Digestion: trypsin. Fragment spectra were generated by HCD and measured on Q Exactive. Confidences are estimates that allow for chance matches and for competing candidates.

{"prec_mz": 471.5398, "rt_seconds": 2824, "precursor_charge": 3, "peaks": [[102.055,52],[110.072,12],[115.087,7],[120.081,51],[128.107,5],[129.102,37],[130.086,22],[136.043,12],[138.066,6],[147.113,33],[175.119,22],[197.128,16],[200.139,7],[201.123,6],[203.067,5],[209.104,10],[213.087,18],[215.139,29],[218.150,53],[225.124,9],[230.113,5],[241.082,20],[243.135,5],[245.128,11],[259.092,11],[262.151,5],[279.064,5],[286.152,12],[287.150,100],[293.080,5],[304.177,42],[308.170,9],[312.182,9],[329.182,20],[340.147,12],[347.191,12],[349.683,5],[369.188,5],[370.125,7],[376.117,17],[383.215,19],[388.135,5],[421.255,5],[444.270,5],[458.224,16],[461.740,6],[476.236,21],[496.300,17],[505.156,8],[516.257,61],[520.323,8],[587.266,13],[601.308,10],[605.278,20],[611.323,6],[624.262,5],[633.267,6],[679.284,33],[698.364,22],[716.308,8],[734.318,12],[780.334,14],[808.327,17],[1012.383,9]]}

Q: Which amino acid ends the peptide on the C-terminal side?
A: That is lysine (K).

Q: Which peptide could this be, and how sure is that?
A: FRPDM(+31.99)EEEEAK 90%

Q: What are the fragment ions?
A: 102.055 [immonium E] | 120.081 [immonium F] | 129.102 [y1-H2O] | 130.086 [y1-NH3] | 147.113 [y1] | 200.139 [y2-H2O] | 201.123 [y2-NH3] | 213.087 [internal PD] | 218.150 [y2] | 241.082 [internal EE-H2O] | 259.092 [internal EE] | 279.064 [internal DM(+31.99)] | 287.150 [b2-NH3] | 293.080 [internal M(+31.99)E] | 304.177 [b2] | 329.182 [y3-H2O] | 340.147 [b5(2+)] | 347.191 [y3] | 369.188 [internal RPD] | 370.125 [internal EEE-H2O] | 376.117 [internal PDM(+31.99)] | 383.215 [b3-H2O] | 388.135 [internal EEE] | 458.224 [y4-H2O] | 476.236 [y4] | 505.156 [internal PDM(+31.99)E] | 516.257 [b4] | 587.266 [y5-H2O] | 605.278 [y5] | 624.262 [y10-H2O(2+)] | 633.267 [y10(2+)] | 679.284 [b5] | 716.308 [y6-H2O] | 734.318 [y6] | 780.334 [a6] | 808.327 [b6] | 1012.383 [y8]

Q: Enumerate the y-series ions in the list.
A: y1, y2, y3, y4, y5, y6, y8 and y10.